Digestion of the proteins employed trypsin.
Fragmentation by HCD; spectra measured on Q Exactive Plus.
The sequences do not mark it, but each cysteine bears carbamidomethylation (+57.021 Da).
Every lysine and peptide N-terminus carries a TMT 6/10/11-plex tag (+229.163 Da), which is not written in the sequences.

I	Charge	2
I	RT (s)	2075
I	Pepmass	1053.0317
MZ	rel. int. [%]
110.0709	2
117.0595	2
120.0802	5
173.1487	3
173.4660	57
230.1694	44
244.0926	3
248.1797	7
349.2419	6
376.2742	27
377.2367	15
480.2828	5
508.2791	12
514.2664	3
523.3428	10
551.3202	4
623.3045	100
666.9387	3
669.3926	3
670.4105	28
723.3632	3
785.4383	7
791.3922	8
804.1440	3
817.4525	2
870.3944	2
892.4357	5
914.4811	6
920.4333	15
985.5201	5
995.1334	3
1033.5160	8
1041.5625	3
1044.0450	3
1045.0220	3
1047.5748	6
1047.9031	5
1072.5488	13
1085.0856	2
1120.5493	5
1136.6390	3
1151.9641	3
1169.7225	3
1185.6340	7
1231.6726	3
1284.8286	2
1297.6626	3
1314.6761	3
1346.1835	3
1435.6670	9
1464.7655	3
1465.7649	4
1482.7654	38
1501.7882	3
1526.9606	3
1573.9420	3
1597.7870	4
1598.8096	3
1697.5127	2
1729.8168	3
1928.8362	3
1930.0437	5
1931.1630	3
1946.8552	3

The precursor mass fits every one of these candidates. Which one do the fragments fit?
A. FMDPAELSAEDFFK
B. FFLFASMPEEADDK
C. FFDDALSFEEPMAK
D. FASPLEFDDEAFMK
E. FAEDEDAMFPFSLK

Option A. The counts of b and y ions that match are 20 for A, 4 for B, 4 for C, 3 for D and 3 for E.

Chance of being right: 0.99
Fragment matches: 376.2742 (y1), 523.3428 (y2), 670.4105 (y3), 785.4383 (y4), 914.4811 (y5), 985.5201 (y6), 1072.5488 (y7), 1185.6340 (y8), 1314.6761 (y9), 1482.7654 (y11), 1597.7870 (y12), 377.2367 (b1), 508.2791 (b2), 623.3045 (b3), 791.3922 (b5), 920.4333 (b6), 1033.5160 (b7), 1120.5493 (b8), 1435.6670 (b11), 1729.8168 (b13), 1297.6626 (y9-17), 1464.7655 (y11-18), 349.2419 (a1), 480.2828 (a2), 892.4357 (a6), 120.0802 (imm(F)), 230.1694 (tag ion), 1465.7649 (y11-18 M+1)